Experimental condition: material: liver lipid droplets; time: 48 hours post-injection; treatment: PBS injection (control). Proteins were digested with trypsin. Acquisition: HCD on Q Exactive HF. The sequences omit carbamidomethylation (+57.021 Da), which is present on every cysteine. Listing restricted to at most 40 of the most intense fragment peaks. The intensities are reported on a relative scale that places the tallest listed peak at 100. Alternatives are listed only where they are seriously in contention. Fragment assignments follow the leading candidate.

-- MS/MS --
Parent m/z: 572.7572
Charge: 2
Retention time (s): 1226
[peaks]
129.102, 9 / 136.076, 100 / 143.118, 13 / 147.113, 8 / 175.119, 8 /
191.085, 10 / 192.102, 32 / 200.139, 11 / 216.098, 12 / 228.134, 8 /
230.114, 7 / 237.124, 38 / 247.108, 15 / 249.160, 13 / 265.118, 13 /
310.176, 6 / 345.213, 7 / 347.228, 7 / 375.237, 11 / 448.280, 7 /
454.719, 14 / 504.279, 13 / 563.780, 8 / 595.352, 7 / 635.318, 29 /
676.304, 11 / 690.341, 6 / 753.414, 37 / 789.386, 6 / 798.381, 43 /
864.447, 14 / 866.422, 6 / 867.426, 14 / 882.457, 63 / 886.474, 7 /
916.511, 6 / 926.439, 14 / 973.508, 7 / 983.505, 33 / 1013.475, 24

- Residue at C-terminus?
  It is arginine (R).

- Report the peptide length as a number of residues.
  Peptide length = 9 residues.

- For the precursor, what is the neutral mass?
  First m/z − 1.00728, then × 2: 1143.500 Da.

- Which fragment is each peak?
  immonium Y = 136.08 | y6 = 798.38 | y5 = 635.32 | y8 = 1013.48 | y7-18(2+) = 454.72 | y7 = 926.44 | y4 = 504.28 | y3 = 375.24 | a2 = 191.09 | y1 = 175.12

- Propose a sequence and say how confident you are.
  MSQYMESLR
Est. probability: 90%
Alternative assignments: none found

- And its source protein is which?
  NADH-cytochrome b5 reductase 3 (LOC118292995, A0A8D2ZUJ6), residues 125 to 133 (shared; other genes: 2).

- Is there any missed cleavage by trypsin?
  Missed cleavages: none.

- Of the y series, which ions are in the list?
  y1, y3, y4, y5, y6, y7 and y8.

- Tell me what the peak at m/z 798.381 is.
  At m/z 798.381 the ion is y6, which denotes the last 6 residues (YMESLR), charge 1+.